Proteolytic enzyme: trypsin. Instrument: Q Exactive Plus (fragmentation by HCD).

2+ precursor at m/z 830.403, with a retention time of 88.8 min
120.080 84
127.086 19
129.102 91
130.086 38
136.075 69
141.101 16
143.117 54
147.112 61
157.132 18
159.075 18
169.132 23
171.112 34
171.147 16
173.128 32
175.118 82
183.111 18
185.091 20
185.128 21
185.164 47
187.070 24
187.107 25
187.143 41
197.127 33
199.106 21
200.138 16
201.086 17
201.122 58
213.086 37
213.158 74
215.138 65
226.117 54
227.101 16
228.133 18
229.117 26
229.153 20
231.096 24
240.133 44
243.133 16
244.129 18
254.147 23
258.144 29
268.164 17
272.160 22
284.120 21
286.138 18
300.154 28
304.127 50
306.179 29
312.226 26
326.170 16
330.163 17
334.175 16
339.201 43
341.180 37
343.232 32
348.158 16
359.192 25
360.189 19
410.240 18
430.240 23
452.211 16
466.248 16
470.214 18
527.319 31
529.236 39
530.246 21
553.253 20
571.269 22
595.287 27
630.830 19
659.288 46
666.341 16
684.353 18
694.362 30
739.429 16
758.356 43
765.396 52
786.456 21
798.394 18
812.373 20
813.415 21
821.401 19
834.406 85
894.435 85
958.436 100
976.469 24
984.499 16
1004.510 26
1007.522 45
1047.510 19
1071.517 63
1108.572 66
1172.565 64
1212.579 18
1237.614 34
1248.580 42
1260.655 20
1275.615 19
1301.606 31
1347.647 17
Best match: GSLTETLEAVEM(+15.99)AHR
Chance of being right: 0.99
PTMs: oxidation on M12
Matched intensity: 32%
Measured neutral mass: 1658.791 Da
Specificity: one end was not made by the enzyme
Annotated peaks: 175.118 = y1; 240.133 = b3-18; 258.144 = b3; 300.154 = int EAV; 341.180 = b4-18; 359.192 = b4; 466.248 = y4-64; 530.246 = y4; 571.269 = b6-18; 595.287 = y5-64; 659.288 = y5; 684.353 = b7-18; 694.362 = y6-64; 758.356 = y6; 765.396 = y7-64; 798.394 = precursor-64^2+; 812.373 = y7-17; 894.435 = y8-64; 958.436 = y8; 1007.522 = y9-64; 1071.517 = y9; 1108.572 = y10-64; 1172.565 = y10; 1237.614 = y11-64; 1301.606 = y11